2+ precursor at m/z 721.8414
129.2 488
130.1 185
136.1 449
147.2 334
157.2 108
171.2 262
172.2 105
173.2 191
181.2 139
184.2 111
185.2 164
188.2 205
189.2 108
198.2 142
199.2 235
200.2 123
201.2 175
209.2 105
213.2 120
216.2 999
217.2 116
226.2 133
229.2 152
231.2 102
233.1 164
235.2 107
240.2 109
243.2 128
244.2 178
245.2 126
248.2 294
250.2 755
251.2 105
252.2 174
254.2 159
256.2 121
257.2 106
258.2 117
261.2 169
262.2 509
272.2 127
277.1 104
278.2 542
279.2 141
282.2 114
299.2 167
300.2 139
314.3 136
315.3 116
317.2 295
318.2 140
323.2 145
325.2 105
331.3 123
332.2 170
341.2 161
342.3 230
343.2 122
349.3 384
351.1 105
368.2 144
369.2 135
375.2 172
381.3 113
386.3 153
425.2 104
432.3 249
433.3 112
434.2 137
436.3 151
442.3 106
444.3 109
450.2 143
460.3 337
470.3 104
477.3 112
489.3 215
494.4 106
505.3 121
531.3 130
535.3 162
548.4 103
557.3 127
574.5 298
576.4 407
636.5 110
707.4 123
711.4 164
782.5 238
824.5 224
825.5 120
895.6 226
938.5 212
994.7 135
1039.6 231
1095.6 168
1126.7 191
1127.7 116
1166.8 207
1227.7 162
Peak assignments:
mz,ion
147.2,y1 +K
262.2,y2 +D
375.2,y3 +I
489.3,y4 +N
576.4,y5 +S
824.5,y7 +TF
938.5,y8 +N
1039.6,y9 +T
1126.7,y10 +S
1227.7,y11 +T
216.2,b2 +TN
317.2,b3 +T
505.3,b5 +ST
129.2,y1-H2O
244.2,y2-H2O
198.2,b2-H2O
199.2,b2-NH3
299.2,b3-H2O
386.3,b4-H2O
188.2,a2
477.3,a5
825.5,y7 isotope
1127.7,y10 isotope
Assignment: TNTSTNTFSNIDK - confident
Elemental formula: C59H95N17O25
Theoretical neutral mass: 1441.6685 Da
Precursor mass error: -0.2 ppm
Share of listed intensity explained: 32%
Source protein: Nuclear pore complex protein Nup153 (727447, A0A7M7LIJ4)
Location: 790-802
Observed mass: 1441.668 Da

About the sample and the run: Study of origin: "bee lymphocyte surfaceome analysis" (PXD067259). The sample derives from Apis mellifera. Recorded for this sample: material: hemocytes; extract: cell-surface tryptic shaving peptides. Digestion protease: trypsin. The measurements used Orbitrap Exploris 240 as the mass spectrometer and HCD for fragmentation. Low-resolution MS/MS; allow 0.5 m/z on fragment masses.